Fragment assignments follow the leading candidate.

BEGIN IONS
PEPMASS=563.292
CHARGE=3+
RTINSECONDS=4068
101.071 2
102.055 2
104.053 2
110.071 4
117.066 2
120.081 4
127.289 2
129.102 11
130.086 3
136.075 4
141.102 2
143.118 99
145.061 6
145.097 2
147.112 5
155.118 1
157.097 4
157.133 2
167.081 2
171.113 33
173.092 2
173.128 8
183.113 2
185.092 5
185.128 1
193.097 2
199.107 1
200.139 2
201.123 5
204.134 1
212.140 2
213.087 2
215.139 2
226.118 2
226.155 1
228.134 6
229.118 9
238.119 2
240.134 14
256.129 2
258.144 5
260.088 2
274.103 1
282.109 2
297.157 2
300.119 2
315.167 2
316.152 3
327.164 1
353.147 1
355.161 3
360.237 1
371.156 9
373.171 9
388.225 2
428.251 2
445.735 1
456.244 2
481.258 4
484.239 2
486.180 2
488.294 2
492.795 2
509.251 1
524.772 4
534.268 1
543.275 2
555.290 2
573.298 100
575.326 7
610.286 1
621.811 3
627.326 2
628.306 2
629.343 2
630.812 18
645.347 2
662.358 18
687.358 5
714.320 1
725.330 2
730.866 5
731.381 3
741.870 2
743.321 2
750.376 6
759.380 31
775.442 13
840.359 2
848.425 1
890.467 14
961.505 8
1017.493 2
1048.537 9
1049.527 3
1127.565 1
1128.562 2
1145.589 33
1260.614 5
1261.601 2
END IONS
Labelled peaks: 573.298 is y11++, 143.118 is a2, 1145.589 is y11, 171.113 is b2, 759.380 is y15++, 630.812 is y12++, 662.358 is y6, 240.134 is internal GSL-H2O, 890.467 is y8, 775.442 is y7, 129.102 is y1-H2O, 373.171 is internal GSLD, 229.118 is internal LD, 1048.537 is y10, 371.156 is internal DPSA, 961.505 is y9, 173.128 is internal SL-CO, 575.326 is y5, 145.061 is internal GS, 750.376 is y15-H2O++, 228.134 is b3, 185.092 is internal PS, 258.144 is internal GSL, 147.112 is y1, 201.123 is internal SL, 1260.614 is y12, 687.358 is y13++, 730.866 is y14++, 481.258 is y9++, 524.772 is y10++, 157.097 is internal VG, 130.086 is y1-NH3, 316.152 is internal SLD, 621.811 is y12-H2O++, 297.157 is b4-H2O, 117.066 is internal GS-CO, 1128.562 is y11-NH3, 315.167 is b4, 388.225 is y7++, 256.129 is internal PSA, 183.113 is internal SL-H2O, 484.239 is internal PSADL, 488.294 is y4, 428.251 is b5, 101.071 is imm(Q), 213.087 is internal DP, 200.139 is a3, 238.119 is internal PSA-H2O, 300.119 is internal DPS, 543.275 is b6, 282.109 is internal DPS-H2O, 167.081 is internal PS-H2O, 204.134 is y2, 360.237 is y3, 274.103 is internal SAD, 445.735 is y8++
Assignment: AVGSLDPSADLSSQRGK (confidence 0.99)
Mods: none; Molecular formula: C69H118N22O27; Intensity explained: 87%; Bonds covered: 15 of 16; Protein's organism: Homo sapiens; Observed mass: 1686.854 Da; Residues the ladder does not order: A1-V2

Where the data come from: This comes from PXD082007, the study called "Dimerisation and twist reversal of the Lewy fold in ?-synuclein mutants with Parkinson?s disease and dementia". Species sampled: Homo sapiens. Proteins were subjected to digestion with trypsin. Fragmentation type: HCD.